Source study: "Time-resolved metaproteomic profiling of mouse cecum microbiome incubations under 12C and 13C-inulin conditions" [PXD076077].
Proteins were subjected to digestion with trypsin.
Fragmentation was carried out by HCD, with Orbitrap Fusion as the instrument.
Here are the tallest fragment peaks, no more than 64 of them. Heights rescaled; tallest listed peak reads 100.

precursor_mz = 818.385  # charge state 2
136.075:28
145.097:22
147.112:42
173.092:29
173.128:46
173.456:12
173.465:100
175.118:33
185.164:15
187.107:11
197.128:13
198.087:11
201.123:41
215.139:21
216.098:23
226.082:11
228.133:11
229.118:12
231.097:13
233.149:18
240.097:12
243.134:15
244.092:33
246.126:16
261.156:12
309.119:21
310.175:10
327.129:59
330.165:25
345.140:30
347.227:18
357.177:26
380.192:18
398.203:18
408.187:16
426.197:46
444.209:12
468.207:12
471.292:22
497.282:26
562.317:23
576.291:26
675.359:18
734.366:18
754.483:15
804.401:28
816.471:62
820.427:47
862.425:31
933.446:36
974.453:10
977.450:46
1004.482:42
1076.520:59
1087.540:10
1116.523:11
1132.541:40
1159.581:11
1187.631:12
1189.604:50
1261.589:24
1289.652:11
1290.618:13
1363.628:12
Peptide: TATTEQAEEVC[Carbamidomethyl]AGIR
Reliability: near certain, 99%
Modifications: carbamidomethylation on C11
Formula: C65H110N20O27S
Share of listed intensity explained: 20%
Measured neutral mass: 1634.755 Da
Residues the ladder does not order: T1-A2, C11-I14
Annotation:
ion	m/z
y_1 +R	175.118
y_5	576.291
y_6 +V	675.359
y_7 +E	804.401
y_8 +E	933.446
y_9 +A	1004.482
y_10 +Q	1132.541
y_11 +E	1261.589
b_2 +TA	173.092
b_4-18	357.177
a_2	145.097